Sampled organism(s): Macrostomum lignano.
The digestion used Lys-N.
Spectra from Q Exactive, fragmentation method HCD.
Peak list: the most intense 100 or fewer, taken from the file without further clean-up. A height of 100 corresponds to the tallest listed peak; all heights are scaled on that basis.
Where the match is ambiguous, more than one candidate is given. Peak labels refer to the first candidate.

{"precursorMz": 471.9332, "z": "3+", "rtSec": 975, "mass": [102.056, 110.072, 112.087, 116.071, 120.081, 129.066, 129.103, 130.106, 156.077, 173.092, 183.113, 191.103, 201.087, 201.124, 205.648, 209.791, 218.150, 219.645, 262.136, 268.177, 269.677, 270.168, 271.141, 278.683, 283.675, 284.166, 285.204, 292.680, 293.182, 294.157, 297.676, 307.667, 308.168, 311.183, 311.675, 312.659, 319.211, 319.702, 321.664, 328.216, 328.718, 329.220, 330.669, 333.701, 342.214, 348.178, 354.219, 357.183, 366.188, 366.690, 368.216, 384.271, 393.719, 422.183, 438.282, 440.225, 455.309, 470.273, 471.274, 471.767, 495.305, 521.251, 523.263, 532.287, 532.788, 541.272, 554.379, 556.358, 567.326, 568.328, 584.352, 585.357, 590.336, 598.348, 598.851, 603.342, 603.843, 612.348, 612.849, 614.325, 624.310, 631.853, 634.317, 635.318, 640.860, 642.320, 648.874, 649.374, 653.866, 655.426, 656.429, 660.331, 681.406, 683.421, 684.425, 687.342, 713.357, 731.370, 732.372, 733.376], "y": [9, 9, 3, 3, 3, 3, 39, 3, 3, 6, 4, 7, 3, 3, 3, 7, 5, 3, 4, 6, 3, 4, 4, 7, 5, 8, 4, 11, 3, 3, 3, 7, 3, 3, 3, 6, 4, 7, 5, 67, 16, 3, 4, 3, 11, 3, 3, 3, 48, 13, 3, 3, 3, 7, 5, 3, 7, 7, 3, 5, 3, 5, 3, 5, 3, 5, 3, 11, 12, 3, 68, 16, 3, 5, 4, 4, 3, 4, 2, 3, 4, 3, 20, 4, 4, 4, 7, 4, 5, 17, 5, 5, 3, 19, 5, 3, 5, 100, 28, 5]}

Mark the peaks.
immonium E at 102.056; immonium R-17 at 112.087; y2-18 at 173.092; y2 at 191.103; internal-AE at 201.087; b4-17^2+ at 219.645; b2-17 at 268.177; b5-18^2+ at 283.675; b5-17^2+ at 284.166; b2 at 285.204; b5^2+ at 292.680; b5^2+ isotope at 293.182; internal-PGR at 311.183; b6-17^2+ at 333.701; b6^2+ at 342.214; y7-18^2+ at 357.183; y7^2+ at 366.188; y7^2+ isotope at 366.690; b3 at 384.271; b4-17 at 438.282; internal-PGRE at 440.225; b4 at 455.309; internal-PGRET at 541.272; a5 at 556.358; b5-17 at 567.326; b5-17 isotope at 568.328; b5 at 584.352; b5 isotope at 585.357; b11-18^2+ at 603.342; b11-18^2+ isotope at 603.843; b11^2+ at 612.348; b11^2+ isotope at 612.849; y6 at 634.317; y6 isotope at 635.318; internal-PGRETT at 642.320; b12-18^2+ at 653.866; a6 at 655.426; a6 isotope at 656.429; b6 at 683.421; b6 isotope at 684.425; y7-18 at 713.357; y7 at 731.370; y7 isotope at 732.372; y7 2nd isotope at 733.376

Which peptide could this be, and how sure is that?
  KRVAEVPGRETTA (high)

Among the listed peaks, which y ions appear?
y2, y6 and y7.

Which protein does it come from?
non-specific serine/threonine protein kinase (BOX15_Mlig034205g2, A0A267F857), residues 1973 to 1985 (shared; other genes: 3).